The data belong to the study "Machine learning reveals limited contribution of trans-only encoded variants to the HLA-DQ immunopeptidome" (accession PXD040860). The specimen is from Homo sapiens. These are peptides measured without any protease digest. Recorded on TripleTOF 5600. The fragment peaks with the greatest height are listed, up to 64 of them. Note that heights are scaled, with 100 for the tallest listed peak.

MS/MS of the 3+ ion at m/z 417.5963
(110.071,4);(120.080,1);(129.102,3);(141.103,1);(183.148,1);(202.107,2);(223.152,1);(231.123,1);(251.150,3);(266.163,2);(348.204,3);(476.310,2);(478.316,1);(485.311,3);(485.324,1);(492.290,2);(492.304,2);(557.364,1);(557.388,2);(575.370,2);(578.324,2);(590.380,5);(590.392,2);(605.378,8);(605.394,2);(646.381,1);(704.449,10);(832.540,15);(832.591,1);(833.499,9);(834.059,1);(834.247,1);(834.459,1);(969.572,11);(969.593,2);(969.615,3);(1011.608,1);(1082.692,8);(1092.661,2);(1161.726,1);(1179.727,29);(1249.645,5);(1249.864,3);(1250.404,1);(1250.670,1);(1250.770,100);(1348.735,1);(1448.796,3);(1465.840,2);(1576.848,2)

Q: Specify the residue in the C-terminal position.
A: Phenylalanine [F].

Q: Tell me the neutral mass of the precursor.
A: From (m/z − 1.00728) × 3 we get 1249.767 Da.

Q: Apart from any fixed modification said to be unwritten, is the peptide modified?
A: No, there is none to report.

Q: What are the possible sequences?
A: APIHKVIRIGF
Estimated probability: 99%
Alternative assignments: none found

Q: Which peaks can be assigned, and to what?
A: 492.290 y4, 605.378 y5, 704.449 y6, 832.540 y7, 969.593 y8, 485.311 y8 2+, 1082.692 y9, 1179.727 y10, 590.380 y10 2+, 646.381 b6, 1011.608 b9-NH3, 141.103 a2, 1250.770 p, 348.204 internal-PIH, 478.316 internal-IHKV, 575.370 internal-PIHKV, 110.071 H immonium, 120.080 F immonium

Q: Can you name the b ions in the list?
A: b6.